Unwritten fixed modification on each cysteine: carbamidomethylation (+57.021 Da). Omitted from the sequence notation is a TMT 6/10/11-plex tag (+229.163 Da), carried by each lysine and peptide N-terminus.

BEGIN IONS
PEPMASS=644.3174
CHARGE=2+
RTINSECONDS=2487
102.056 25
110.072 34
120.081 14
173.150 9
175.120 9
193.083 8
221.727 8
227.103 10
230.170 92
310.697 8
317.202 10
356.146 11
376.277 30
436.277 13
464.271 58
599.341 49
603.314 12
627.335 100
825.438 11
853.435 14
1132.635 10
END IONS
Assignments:
193.083	y_2 +SS
317.202	b_1 +S
464.271	b_2 +F
627.335	b_3 +Y
853.435	b_5 +PE
436.277	a_2
599.341	a_3
825.438	a_5
227.103	PE internal
356.146	PEE internal
102.056	imm. E
120.081	imm. F
230.170	whole tag
Candidate sequences:
- SFYPEEISS: near certain
PTMs: only the fixed ones
Monoisotopic mass: 1286.6233 Da
Intensity explained: 78%
Bonds covered: 5 of 8
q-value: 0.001
Precursor neutral mass: 1286.620 Da
Residues the ladder does not order: P4-E5, E6-I7

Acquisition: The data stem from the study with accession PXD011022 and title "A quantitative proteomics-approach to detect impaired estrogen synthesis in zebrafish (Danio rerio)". Biological source: Danio rerio. The sample: material: liver; time: 21 days exposure. Protease for the digest: trypsin. Spectra from Q Exactive.